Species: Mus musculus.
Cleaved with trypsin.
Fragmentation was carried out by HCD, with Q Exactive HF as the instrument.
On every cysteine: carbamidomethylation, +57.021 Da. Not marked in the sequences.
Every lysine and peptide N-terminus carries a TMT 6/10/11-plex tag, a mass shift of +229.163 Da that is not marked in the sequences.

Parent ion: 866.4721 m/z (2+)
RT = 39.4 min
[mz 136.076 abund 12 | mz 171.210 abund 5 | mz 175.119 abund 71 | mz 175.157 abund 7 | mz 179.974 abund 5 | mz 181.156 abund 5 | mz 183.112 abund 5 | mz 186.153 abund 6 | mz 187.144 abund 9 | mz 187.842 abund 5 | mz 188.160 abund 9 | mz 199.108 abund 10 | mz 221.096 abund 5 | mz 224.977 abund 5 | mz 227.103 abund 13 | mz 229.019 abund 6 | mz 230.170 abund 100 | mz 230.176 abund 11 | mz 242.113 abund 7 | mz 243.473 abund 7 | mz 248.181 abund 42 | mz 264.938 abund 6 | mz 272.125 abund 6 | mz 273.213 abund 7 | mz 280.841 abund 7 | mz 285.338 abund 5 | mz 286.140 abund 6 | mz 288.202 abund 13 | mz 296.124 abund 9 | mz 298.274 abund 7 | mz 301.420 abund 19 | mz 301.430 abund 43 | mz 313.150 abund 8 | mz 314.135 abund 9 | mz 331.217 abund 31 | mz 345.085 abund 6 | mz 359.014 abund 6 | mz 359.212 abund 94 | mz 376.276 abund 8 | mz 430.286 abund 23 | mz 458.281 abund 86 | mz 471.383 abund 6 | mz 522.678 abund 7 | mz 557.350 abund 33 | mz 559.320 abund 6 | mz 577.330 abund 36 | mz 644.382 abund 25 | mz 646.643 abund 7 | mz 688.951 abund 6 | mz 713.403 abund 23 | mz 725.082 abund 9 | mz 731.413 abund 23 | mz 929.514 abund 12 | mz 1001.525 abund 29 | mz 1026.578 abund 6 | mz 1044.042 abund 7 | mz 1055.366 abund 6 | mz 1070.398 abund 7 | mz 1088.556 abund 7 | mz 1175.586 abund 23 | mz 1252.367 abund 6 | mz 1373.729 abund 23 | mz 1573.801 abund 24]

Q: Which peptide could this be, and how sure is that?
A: EVVSSPTPESTTLR
Certainty: 99%

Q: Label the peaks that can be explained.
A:
175.119 y1
199.108 int. PT
227.103 int. PE
230.170 intact tag
272.125 int. SSP
286.140 int. SPT
288.202 y2
296.124 int. PES-18
314.135 int. PES
331.217 a1
359.212 b1
430.286 a2
458.281 b2
557.350 b3
559.320 y5-18
577.330 y5
644.382 b4
713.403 b5-18
731.413 b5
929.514 b7
1001.525 y9
1088.556 y10
1175.586 y11
1373.729 y13

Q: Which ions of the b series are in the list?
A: b1, b2, b3, b4, b5 and b7.